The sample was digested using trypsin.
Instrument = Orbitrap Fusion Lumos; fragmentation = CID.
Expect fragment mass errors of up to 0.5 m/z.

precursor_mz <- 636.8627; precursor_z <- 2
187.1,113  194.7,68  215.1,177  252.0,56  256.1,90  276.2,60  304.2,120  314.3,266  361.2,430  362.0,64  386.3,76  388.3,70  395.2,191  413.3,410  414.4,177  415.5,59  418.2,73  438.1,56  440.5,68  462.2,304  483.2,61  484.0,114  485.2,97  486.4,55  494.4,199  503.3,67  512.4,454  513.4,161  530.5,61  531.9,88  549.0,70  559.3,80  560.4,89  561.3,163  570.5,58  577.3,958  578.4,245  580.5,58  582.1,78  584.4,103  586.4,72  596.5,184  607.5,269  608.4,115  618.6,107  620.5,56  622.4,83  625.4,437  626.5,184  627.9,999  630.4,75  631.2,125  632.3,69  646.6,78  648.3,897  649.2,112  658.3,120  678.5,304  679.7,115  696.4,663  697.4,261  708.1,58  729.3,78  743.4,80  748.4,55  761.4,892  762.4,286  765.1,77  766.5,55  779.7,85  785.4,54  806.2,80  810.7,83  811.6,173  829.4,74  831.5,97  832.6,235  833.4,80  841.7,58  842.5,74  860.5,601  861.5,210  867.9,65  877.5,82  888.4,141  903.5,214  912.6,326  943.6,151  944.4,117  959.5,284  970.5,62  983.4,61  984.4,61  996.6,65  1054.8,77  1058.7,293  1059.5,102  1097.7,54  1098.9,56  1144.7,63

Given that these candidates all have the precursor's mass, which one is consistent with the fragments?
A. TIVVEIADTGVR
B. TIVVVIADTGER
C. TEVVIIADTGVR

Option: B; peptide: TIVVVIADTGER. Counting the matched b and y ions gives 10 for A, 19 for B and 5 for C.

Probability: 99%
Annotation: 627.9 [precursor-H2O++], 577.3 [y5], 648.3 [y6], 761.4 [y7], 696.4 [b7], 860.5 [y8], 512.4 [b5], 625.4 [b6], 361.2 [y3], 413.3 [b4], 912.6 [b9], 462.2 [y4], 678.5 [b7-H2O], 1058.7 [y10], 762.4 [y7 iso1], 959.5 [y9], 314.3 [b3], 697.4 [b7 iso1], 578.4 [y5 iso1], 861.5 [y8 iso1], 494.4 [b5-H2O], 626.5 [b6 iso1], 215.1 [b2], 811.6 [b8], 513.4 [b5 iso1], 304.2 [y2], 187.1 [a2], 649.2 [y6 iso1], 1059.5 [y10 iso1], 743.4 [y7-H2O], 559.3 [y5-H2O], 842.5 [y8-H2O], 586.4 [y11++]